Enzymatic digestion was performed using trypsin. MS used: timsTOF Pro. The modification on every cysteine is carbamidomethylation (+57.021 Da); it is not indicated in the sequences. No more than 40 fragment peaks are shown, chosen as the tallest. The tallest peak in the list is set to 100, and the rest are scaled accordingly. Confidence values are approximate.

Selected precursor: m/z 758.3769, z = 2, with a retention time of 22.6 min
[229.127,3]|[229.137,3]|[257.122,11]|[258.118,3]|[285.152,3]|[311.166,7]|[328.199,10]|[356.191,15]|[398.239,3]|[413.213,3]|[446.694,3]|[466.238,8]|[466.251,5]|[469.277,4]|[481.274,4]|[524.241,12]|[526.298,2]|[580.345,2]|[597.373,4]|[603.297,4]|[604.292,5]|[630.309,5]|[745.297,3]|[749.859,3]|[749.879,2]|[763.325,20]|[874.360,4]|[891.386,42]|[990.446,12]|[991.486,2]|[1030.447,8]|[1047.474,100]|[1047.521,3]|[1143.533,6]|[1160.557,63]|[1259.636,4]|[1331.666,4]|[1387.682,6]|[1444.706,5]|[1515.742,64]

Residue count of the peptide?
14 residues in total.

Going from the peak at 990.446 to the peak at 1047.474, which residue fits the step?
Difference 57.028, in line with glycine (G) (residue mass 57.021).

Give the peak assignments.
a4 at 229.127, b4 at 257.122, int(GVQ) at 285.152, a5 at 328.199, b5 at 356.191, int(IGVQ) at 398.239, y3 at 466.238, b6 at 469.277, y8(2+) at 524.241, b7 at 526.298, y4 at 603.297, p-NH3(2+) at 749.859, y5 at 763.325, y6-NH3 at 874.360, y6 at 891.386, y7 at 990.446, y8-NH3 at 1030.447, y8 at 1047.474, y9-NH3 at 1143.533, y9 at 1160.557, y10 at 1259.636, y12 at 1387.682, y13 at 1444.706, p at 1515.742

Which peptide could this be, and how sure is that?
AGGAVIGVQCHYQR (confidence 99%)

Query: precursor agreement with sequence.
Computed m/z 758.3779, giving -1.3 ppm error.

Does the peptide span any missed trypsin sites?
There are none.